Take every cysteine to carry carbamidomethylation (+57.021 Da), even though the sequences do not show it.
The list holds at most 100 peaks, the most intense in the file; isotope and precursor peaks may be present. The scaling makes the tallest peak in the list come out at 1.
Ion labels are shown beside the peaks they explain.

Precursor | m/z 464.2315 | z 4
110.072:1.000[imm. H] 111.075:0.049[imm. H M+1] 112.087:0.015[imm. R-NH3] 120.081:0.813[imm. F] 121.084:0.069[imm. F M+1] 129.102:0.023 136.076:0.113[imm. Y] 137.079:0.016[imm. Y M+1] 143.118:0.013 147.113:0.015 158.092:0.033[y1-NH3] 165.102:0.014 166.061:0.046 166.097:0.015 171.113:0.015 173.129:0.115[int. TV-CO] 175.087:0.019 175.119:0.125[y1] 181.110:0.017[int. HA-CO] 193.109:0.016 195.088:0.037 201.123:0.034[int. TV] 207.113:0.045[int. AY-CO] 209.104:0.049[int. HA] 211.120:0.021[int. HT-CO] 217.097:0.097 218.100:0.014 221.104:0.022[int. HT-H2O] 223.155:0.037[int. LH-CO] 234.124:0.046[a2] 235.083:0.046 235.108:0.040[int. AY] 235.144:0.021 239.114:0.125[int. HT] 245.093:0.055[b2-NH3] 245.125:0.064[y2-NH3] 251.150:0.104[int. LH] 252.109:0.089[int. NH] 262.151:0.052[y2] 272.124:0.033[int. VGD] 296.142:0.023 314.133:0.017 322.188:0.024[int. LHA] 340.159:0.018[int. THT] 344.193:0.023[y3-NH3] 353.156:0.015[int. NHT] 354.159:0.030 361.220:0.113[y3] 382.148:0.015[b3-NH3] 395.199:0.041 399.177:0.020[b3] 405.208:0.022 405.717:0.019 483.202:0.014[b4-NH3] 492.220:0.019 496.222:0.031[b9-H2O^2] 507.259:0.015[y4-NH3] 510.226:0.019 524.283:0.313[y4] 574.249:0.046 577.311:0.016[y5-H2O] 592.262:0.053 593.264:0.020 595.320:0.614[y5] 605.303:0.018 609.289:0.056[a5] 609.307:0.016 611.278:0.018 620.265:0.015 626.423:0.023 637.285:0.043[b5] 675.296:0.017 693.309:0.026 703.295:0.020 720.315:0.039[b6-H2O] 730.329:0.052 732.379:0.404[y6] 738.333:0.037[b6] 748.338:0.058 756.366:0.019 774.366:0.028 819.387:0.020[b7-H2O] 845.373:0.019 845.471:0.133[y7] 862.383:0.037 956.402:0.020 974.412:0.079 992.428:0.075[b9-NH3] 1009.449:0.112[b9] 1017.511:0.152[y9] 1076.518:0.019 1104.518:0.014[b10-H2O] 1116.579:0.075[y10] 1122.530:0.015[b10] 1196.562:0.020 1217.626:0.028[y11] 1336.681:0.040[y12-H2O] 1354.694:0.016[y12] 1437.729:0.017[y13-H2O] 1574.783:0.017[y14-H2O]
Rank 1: FNHTHTVGDLHAYVSR
Match confidence: 99%
Mods: none
Chemical formula: C82H120N26O24
Intensity explained: 83%
Backbone bonds with an ion: 12 of 15
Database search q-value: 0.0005

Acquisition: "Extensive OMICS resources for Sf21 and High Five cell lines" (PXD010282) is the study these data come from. The study's record names Spodoptera frugiperda and Trichoplusia ni. Proteins were cut into peptides with trypsin. Fragment m/z values are singly charged equivalents where a charge could be assigned, and as recorded otherwise.